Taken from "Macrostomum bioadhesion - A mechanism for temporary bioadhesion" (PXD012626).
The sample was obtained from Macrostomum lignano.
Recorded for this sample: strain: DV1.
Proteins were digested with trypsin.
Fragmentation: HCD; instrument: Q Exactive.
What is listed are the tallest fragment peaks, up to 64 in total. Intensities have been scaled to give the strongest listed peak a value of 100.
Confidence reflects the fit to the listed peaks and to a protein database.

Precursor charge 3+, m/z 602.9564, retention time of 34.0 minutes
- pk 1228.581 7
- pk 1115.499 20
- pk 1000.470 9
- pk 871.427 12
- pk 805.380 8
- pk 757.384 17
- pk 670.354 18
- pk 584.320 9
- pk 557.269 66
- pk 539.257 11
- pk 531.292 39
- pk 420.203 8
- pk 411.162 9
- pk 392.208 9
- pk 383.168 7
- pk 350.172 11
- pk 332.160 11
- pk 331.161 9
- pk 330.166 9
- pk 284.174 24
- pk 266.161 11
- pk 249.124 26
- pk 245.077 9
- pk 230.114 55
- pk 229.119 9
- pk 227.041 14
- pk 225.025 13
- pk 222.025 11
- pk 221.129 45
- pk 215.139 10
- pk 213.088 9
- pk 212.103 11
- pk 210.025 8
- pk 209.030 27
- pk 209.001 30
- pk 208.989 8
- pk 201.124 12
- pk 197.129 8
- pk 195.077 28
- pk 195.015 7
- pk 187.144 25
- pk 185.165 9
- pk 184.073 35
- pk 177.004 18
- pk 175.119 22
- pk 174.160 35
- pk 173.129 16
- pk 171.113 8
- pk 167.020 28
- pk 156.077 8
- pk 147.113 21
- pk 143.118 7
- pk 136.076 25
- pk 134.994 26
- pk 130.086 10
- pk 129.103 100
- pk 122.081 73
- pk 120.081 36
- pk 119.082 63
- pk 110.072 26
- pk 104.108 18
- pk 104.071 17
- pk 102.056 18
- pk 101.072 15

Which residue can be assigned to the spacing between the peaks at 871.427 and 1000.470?
Measured gap 129.043 versus residue mass 129.043: a match to glutamate (E).

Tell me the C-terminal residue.
Lysine, i.e. K.

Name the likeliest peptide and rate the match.
TQTFTLDENSIGSEHK
Est. probability: 99%

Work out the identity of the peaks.
- 129.10: y1-H2O
- 557.27: y5
- 230.11: b2
- 120.08: Imm-F
- 110.07: Imm-H
- 284.17: y2
- 147.11: y1
- 1115.50: y10
- 670.35: y6
- 102.06: Imm-E
- 757.38: y7
- 101.07: Imm-Q
- 871.43: y8
- 332.16: internal-TFT-H2O
- 266.16: y2-H2O
- 212.10: b2-H2O
- 350.17: internal-TFT
- 539.26: y5-H2O
- 130.09: y1-NH3
- 1000.47: y9
- 213.09: b2-NH3
- 330.17: internal-TLD
- 411.16: internal-GSEH
- 331.16: b3
- 1228.58: y11

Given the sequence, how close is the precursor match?
By calculation the m/z is 602.9550, which means an error of +2.3 ppm.

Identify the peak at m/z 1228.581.
The signal at m/z 1228.581 corresponds to y11, namely the last 11 residues (LDENSIGSEHK), charge 1+.